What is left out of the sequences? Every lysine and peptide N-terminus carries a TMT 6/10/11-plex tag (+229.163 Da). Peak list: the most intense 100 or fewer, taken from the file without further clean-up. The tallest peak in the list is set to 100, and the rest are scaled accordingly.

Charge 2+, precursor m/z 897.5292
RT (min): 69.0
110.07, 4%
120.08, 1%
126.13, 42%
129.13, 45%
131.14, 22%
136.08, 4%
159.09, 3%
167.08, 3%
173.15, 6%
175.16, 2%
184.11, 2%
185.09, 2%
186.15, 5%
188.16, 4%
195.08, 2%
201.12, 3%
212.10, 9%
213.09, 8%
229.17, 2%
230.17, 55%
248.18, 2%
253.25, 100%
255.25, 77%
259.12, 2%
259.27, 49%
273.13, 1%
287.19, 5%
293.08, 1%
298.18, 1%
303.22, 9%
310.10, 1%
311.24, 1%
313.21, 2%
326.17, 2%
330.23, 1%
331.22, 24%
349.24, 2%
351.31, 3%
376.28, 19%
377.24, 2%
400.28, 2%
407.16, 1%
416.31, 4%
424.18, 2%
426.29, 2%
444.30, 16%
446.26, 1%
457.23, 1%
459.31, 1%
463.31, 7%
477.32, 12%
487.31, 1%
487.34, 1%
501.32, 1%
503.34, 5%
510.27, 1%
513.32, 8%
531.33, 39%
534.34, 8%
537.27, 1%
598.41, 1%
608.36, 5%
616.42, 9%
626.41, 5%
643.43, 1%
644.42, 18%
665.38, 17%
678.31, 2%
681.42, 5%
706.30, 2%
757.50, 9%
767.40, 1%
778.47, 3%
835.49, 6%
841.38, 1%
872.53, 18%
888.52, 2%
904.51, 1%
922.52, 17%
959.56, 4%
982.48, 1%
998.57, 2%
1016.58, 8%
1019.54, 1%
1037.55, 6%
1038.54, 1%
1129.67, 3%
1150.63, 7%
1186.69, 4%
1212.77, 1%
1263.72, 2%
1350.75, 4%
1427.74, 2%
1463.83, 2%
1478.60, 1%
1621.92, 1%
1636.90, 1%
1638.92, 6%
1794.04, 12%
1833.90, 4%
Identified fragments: [(376.28, "y1"), (477.32, "y2"), (608.36, "y3"), (665.38, "y4"), (778.47, "y5"), (835.49, "y6"), (922.52, "y7"), (1037.55, "y8"), (1150.63, "y9"), (1263.72, "y10"), (1350.75, "y11"), (1463.83, "y12"), (331.22, "b1"), (444.30, "b2"), (531.33, "b3"), (644.42, "b4"), (757.50, "b5"), (872.53, "b6"), (959.56, "b7"), (1016.58, "b8"), (1129.67, "b9"), (1186.69, "b10"), (459.31, "y2-H2O"), (904.51, "y7-H2O"), (1019.54, "y8-H2O"), (510.27, "y8-H2O(2+)"), (426.29, "b2-H2O"), (513.32, "b3-H2O"), (626.41, "b4-H2O"), (998.57, "b8-H2O"), (303.22, "a1"), (416.31, "a2"), (503.34, "a3"), (616.42, "a4"), (888.52, "parent-H2O(2+)"), (1794.04, "parent"), (230.17, "tag ion"), (126.13, "tag reporter"), (129.13, "tag reporter"), (131.14, "tag reporter")]
Call: TLSIIDSGIGMTK (almost certain, 99%)
PTMs: only the fixed ones
Chemical formula: C73[13C]8H142N16[15N]2O24S
Theoretical neutral mass: 1793.0374 Da
Mass error: +3.6 ppm
Intensity explained: 56%
Bonds covered: 12 of 12
Organism: Pisum sativum
Neutral mass: 1793.044 Da
Residues whose order the peaks leave open: none

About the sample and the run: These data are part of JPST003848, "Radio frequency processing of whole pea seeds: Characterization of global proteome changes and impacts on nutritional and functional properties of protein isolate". The sample originates from Lathyrus oleraceus subsp. oleraceus. Experimental condition: material: seed protein isolate. The digest was prepared with trypsin. Data were collected on Q Exactive.